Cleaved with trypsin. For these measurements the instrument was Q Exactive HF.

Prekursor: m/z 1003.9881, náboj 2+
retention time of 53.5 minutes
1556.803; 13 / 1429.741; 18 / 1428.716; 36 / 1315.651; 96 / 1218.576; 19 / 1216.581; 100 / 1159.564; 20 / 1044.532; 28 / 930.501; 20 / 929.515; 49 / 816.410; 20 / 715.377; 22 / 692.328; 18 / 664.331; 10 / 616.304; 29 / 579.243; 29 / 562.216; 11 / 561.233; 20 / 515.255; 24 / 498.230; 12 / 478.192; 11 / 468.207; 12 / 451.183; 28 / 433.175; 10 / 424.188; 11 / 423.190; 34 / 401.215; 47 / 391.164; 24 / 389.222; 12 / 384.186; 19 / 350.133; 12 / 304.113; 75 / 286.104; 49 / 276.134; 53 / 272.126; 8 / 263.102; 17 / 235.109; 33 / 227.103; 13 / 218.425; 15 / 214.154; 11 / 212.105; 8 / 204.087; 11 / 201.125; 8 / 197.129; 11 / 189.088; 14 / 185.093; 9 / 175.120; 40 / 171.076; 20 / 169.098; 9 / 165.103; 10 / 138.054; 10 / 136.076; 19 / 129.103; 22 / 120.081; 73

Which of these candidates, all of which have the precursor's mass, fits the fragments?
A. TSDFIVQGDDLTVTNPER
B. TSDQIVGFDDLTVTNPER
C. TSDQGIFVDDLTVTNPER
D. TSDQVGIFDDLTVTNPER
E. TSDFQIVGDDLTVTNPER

E, namely TSDFQIVGDDLTVTNPER. The number of matched b and y ions is 14 for A, 11 for B, 11 for C, 11 for D and 18 for E.

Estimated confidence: firm
Labelled peaks: 1216.581 is y11 | 1315.651 is y12 | 304.113 is b3 | 120.081 is immonium F | 276.134 is int FQ | 929.515 is y8 | 286.104 is b3-H2O | 401.215 is y3 | 175.120 is y1 | 1428.716 is y13 | 423.190 is a4 | 235.109 is int DF-CO | 579.243 is b5 | 616.304 is y5 | 451.183 is b4 | 1044.532 is y9 | 515.255 is y4 | 391.164 is int DFQ | 715.377 is y6 | 1159.564 is y10 | 171.076 is b2-H2O | 561.233 is b5-H2O | 816.410 is y7 | 384.186 is y3-NH3 | 692.328 is b6 | 263.102 is int DF | 189.088 is b2 | 1556.803 is y14 | 227.103 is int PE | 498.230 is y4-NH3 | 350.133 is int SDF | 389.222 is int FQI | 562.216 is b5-NH3 | 478.192 is int SDFQ | 664.331 is a6 | 433.175 is b4-H2O | 212.105 is int NP | 272.126 is int VGD | 201.125 is int TV